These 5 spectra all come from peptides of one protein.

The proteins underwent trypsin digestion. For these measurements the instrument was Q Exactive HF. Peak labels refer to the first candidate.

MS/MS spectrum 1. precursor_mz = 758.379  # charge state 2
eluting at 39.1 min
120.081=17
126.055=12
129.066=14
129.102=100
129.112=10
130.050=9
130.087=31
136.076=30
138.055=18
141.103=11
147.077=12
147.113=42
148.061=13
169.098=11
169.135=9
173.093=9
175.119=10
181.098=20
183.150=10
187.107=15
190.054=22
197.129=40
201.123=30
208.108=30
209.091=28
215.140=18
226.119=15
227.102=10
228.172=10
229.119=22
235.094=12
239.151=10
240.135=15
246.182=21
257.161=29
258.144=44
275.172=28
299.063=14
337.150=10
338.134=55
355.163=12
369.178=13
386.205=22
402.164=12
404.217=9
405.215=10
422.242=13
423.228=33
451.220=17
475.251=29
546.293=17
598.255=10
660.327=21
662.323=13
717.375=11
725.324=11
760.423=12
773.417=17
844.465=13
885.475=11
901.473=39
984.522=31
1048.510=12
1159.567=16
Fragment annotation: 147.11 -> y(1)+; 275.17 -> y(2)+; 404.22 -> y(3)+; 475.25 -> y(4)+; 546.29 -> y(5)+; 660.33 -> y(6)+; 773.42 -> y(7)+; 844.47 -> y(8)+; 901.47 -> y(9)+; 1048.51 -> y(10)+; 226.12 -> b(2)+; 355.16 -> b(3)+; 129.10 -> y(1)-H2O+; 130.09 -> y(1)-NH3+; 257.16 -> y(2)-H2O+; 258.14 -> y(2)-NH3+; 386.21 -> y(3)-H2O+; 208.11 -> b(2)-H2O+; 209.09 -> b(2)-NH3+; 337.15 -> b(3)-H2O+; 338.13 -> b(3)-NH3+; 451.22 -> b(4)-NH3+; 598.26 -> b(5)-NH3+; 725.32 -> b(7)-H2O+; 129.07 -> internal-GA; 227.10 -> internal-PE
Best candidate: QPEIM[Oxidation]GALNAAEQK, 0.99

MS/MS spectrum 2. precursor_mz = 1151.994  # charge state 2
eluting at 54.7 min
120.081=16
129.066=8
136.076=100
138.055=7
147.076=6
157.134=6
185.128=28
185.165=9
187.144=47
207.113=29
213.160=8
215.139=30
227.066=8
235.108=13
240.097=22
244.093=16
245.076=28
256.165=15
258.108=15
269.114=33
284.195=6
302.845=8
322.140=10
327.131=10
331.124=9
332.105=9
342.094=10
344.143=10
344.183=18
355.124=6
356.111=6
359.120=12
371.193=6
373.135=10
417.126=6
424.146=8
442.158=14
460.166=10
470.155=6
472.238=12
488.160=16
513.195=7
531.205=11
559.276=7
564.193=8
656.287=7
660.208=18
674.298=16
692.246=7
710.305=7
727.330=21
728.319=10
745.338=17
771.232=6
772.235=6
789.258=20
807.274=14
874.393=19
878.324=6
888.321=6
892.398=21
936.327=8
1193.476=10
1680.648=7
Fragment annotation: 269.11 -> y(2)+; 215.14 -> b(2)+; 344.18 -> b(3)+; 472.24 -> b(4)+; 559.28 -> b(5)+; 674.30 -> b(6)+; 745.34 -> b(7)+; 892.40 -> b(8)+; 1193.48 -> b(11)+; 1680.65 -> b(15)+; 322.14 -> y(3)-H2O+; 656.29 -> b(6)-H2O+; 727.33 -> b(7)-H2O+; 728.32 -> b(7)-NH3+; 874.39 -> b(8)-H2O+; 187.14 -> a(2)+; 157.13 -> internal-LA-CO; 185.13 -> internal-LA; 185.17 -> internal-VL-CO; 207.11 -> internal-AY-CO; 213.16 -> internal-VL; 227.07 -> internal-DE-H2O; 235.11 -> internal-AY; 240.10 -> internal-EQ-H2O; 244.09 -> internal-DQ; 245.08 -> internal-DE; 256.17 -> internal-LAA; 258.11 -> internal-EQ; 284.20 -> internal-VLA; 331.12 -> internal-QSD; 344.14 -> internal-DEV; 355.12 -> internal-EDQ-H2O; 359.12 -> internal-DQD; 371.19 -> internal-IEQ; 373.14 -> internal-EDQ; 417.13 -> internal-GDED; 460.17 -> internal-EQSD; 488.16 -> internal-DEDQ; 120.08 -> immonium F; 136.08 -> immonium Y
Best candidate: TIEQSDAFGDEDQDEVLAAYS, 0.99

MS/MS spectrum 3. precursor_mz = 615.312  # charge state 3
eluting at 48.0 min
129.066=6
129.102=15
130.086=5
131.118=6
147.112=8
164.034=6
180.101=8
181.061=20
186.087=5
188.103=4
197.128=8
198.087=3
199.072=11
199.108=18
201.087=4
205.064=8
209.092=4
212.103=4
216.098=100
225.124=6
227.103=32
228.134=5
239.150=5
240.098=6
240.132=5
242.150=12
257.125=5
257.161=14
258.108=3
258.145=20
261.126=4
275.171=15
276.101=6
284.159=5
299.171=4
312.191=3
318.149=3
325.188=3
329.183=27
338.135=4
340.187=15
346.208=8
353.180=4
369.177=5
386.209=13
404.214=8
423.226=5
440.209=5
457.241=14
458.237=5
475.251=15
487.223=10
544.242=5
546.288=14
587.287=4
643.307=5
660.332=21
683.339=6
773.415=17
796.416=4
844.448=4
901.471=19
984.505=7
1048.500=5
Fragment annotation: 147.11 -> y(1)+; 275.17 -> y(2)+; 404.21 -> y(3)+; 475.25 -> y(4)+; 546.29 -> y(5)+; 660.33 -> y(6)+; 773.42 -> y(7)+; 844.45 -> y(8)+; 901.47 -> y(9)+; 1048.50 -> y(10)+; 216.10 -> b(2)+; 329.18 -> b(3)+; 457.24 -> b(4)+; 683.34 -> b(6)+; 796.42 -> b(7)+; 129.10 -> y(1)-H2O+; 130.09 -> y(1)-NH3+; 257.16 -> y(2)-H2O+; 258.15 -> y(2)-NH3+; 643.31 -> y(6)-NH3+; 984.51 -> y(10)-CH4SO+; 198.09 -> b(2)-H2O+; 199.07 -> b(2)-NH3+; 440.21 -> b(4)-NH3+; 188.10 -> a(2)+; 129.07 -> internal-GA; 186.09 -> internal-NA; 199.11 -> internal-PE-CO; 201.09 -> internal-AE; 205.06 -> internal-M[Oxidation]G; 209.09 -> internal-PE-H2O; 227.10 -> internal-PE; 228.13 -> internal-LN; 240.10 -> internal-EQ-H2O; 242.15 -> internal-QL; 257.13 -> internal-NAA; 258.11 -> internal-EQ; 261.13 -> internal-IM[Oxidation]; 276.10 -> internal-M[Oxidation]GA; 299.17 -> internal-ALN; 318.15 -> internal-IM[Oxidation]G; 340.19 -> internal-PEI; 487.22 -> internal-PEIM[Oxidation]; 544.24 -> internal-PEIM[Oxidation]G
Best candidate: SQLQPEIM[Oxidation]GALNAAEQK, 0.99

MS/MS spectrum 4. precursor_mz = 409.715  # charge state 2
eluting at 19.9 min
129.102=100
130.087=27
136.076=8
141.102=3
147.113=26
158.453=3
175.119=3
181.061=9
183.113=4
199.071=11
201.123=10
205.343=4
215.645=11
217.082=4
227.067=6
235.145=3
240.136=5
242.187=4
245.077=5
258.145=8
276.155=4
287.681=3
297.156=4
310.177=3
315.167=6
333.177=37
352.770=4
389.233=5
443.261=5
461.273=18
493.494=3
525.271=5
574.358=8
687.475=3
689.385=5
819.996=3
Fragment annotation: 147.11 -> y(1)+; 276.16 -> y(2)+; 333.18 -> y(3)+; 461.27 -> y(4)+; 574.36 -> y(5)+; 287.68 -> y(5)++; 689.39 -> y(6)+; 245.08 -> b(2)+; 129.10 -> y(1)-H2O+; 130.09 -> y(1)-NH3+; 258.15 -> y(2)-H2O+; 315.17 -> y(3)-H2O+; 443.26 -> y(4)-H2O+; 227.07 -> b(2)-H2O+; 525.27 -> b(5)-H2O+; 217.08 -> a(2)+; 242.19 -> internal-LK
Best candidate: EDLKGEK, 0.99

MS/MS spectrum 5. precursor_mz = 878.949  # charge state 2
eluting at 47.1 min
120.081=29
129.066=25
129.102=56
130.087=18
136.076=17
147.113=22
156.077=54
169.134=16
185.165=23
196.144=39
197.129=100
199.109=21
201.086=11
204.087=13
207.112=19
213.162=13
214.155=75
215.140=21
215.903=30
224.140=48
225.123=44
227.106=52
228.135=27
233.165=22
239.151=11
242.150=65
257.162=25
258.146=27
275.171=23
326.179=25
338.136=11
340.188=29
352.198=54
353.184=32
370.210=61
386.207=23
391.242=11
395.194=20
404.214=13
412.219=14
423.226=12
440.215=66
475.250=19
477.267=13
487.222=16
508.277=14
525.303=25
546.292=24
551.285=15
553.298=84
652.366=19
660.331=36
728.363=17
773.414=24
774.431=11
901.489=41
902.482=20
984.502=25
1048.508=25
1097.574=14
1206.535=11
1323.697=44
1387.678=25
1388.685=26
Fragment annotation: 147.11 -> y(1)+; 275.17 -> y(2)+; 404.21 -> y(3)+; 475.25 -> y(4)+; 546.29 -> y(5)+; 660.33 -> y(6)+; 773.41 -> y(7)+; 1048.51 -> y(10)+; 1387.68 -> y(13)+; 242.15 -> b(2)+; 370.21 -> b(3)+; 1097.57 -> b(10)+; 129.10 -> y(1)-H2O+; 130.09 -> y(1)-NH3+; 257.16 -> y(2)-H2O+; 258.15 -> y(2)-NH3+; 386.21 -> y(3)-H2O+; 1323.70 -> y(13)-CH4SO+; 224.14 -> b(2)-H2O+; 225.12 -> b(2)-NH3+; 352.20 -> b(3)-H2O+; 353.18 -> b(3)-NH3+; 214.16 -> a(2)+; 340.19 -> internal-PEI; 487.22 -> internal-PEIM[Oxidation]; 1388.69 -> y(13)+ 13C
Best candidate: QLQPEIM[Oxidation]GALNAAEQK, 0.99

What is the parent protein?
Hydrophobic surface binding protein A-domain-containing protein (ALT_0314, A0AAN6BRX2, Aspergillus lentulus).

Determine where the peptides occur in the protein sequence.
TIEQSDAFGDEDQDEVLAAYS (76-96), SQLQPEIMGALNAAEQK (96-112), QLQPEIMGALNAAEQK (97-112), QPEIMGALNAAEQK (99-112), EDLKGEK (130-136).

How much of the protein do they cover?
25% of the protein: 44 of 175 residues.